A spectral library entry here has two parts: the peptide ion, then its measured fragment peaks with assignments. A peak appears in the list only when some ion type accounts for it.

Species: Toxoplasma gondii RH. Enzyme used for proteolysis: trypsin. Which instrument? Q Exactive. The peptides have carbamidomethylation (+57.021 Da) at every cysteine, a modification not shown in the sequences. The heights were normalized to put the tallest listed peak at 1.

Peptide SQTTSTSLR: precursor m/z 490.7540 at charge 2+
BEGIN PEAKS
> 175.119	0.063 (y(1))
> 188.103	0.036 (a(2))
> 198.087	0.021 (b(2)-18)
> 199.071	0.119 (b(2)-17)
> 216.098	0.499 (b(2))
> 288.203	0.025 (y(2))
> 299.135	0.024 (b(3)-18)
> 300.120	0.025 (b(3)-17)
> 317.145	0.063 (b(3))
> 374.203	0.011 (y(7)-18^2)
> 375.234	0.052 (y(3))
> 400.182	0.012 (b(4)-18)
> 438.232	0.058 (y(8)-18^2)
> 476.283	0.090 (y(4))
> 481.748	0.058 (p-18^2)
> 563.315	0.262 (y(5))
> 664.361	0.400 (y(6))
> 747.399	0.076 (y(7)-18)
> 765.409	1.000 (y(7))
> 876.440	0.061 (y(8)-17)
END PEAKS
Reliability: confident

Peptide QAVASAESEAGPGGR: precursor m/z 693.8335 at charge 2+
BEGIN PEAKS
> 101.071	0.061 (a(1))
> 129.065	0.016 (int AG)
> 155.081	0.095 (int GP)
> 159.076	0.050 (int AS)
> 171.112	0.025 (int AV)
> 172.108	0.164 (a(2))
> 175.119	0.047 (y(1))
> 182.092	0.172 (b(2)-18)
> 183.076	0.042 (b(2)-17)
> 200.103	0.336 (b(2))
> 271.175	0.023 (a(3))
> 281.160	0.125 (b(3)-18)
> 282.144	0.309 (b(3)-17)
> 288.118	0.047 (int SAE)
> 299.171	0.442 (b(3))
> 352.198	0.113 (b(4)-18)
> 353.182	0.169 (b(4)-17)
> 359.155	0.020 (int ASAE)
> 370.207	0.043 (b(4))
> 386.214	0.148 (y(4))
> 439.230	0.027 (b(5)-18)
> 440.213	0.068 (b(5)-17)
> 443.235	0.252 (y(5))
> 514.272	0.254 (y(6))
> 639.305	0.022 (b(7)-18)
> 640.296	0.047 (b(7)-17)
> 643.317	0.144 (y(7))
> 684.827	1.000 (p-18^2)
> 730.347	0.416 (y(8))
> 841.379	0.048 (y(9)-18)
> 859.387	0.404 (y(9))
> 930.425	0.370 (y(10))
> 999.445	0.064 (y(11)-18)
> 1017.458	0.701 (y(11))
> 1070.479	0.079 (y(12)-18)
> 1088.497	0.709 (y(12))
> 1187.566	0.368 (y(13))
> 1258.589	0.047 (y(14))
END PEAKS
Reliability: confident

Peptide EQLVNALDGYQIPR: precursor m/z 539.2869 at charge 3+
BEGIN PEAKS
> 101.071	0.063 (Imm-Q)
> 136.076	0.724 (Imm-Y)
> 158.092	0.075 (y(1)-17)
> 175.119	0.228 (y(1))
> 186.087	0.075 (int NA)
> 240.098	0.212 (b(2)-18)
> 255.145	0.222 (y(2)-17)
> 258.108	0.184 (b(2))
> 272.171	0.560 (y(2))
> 285.157	0.072 (int VNA)
> 327.201	0.062 (int LVN)
> 349.152	0.082 (int GYQ)
> 353.181	0.363 (b(3)-18)
> 371.192	0.204 (b(3))
> 385.258	0.352 (y(3))
> 452.247	0.071 (b(4)-18)
> 470.259	0.067 (b(4))
> 513.317	0.671 (y(4))
> 584.302	0.129 (b(5))
> 637.329	0.295 (b(6)-18)
> 638.324	0.127 (b(6)-17)
> 655.334	0.237 (b(6))
> 676.375	0.170 (y(5))
> 733.395	0.625 (y(6))
> 830.406	0.119 (y(7)-18)
> 848.425	1.000 (y(7))
END PEAKS
Reliability: confident